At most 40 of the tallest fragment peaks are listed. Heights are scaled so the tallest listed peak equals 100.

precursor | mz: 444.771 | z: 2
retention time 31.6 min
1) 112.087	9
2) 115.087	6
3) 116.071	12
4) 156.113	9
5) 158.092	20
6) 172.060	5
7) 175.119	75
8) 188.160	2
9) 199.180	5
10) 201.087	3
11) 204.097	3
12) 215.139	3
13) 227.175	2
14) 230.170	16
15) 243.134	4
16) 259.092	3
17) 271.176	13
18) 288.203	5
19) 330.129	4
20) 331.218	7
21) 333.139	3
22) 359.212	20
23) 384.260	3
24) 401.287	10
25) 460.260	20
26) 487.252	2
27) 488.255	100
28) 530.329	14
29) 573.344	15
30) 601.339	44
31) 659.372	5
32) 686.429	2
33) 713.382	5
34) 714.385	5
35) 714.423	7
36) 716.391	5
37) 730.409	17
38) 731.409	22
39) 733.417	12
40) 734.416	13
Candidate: (+42.01)-GIFQLLR
Confidence: low
Neutral mass: 887.527 Da
Ions assigned: 488.255: b4; 175.119: y1; 601.339: b5; 158.092: y1-NH3; 460.260: a4; 573.344: a5; 271.176: y2-NH3; 401.287: y3; 112.087: imm(R-NH3); 714.423: b6; 199.180: LL-CO internal; 288.203: y2; 384.260: y3-NH3; 686.429: a6; 227.175: LL internal

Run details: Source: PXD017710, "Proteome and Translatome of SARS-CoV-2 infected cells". Organism: Homo sapiens. Sample details: run type: fraction series; material: cells; fraction: 2. Cleavage enzyme: trypsin. The fragmentation method was HCD, and the measurements were made on Q Exactive HF.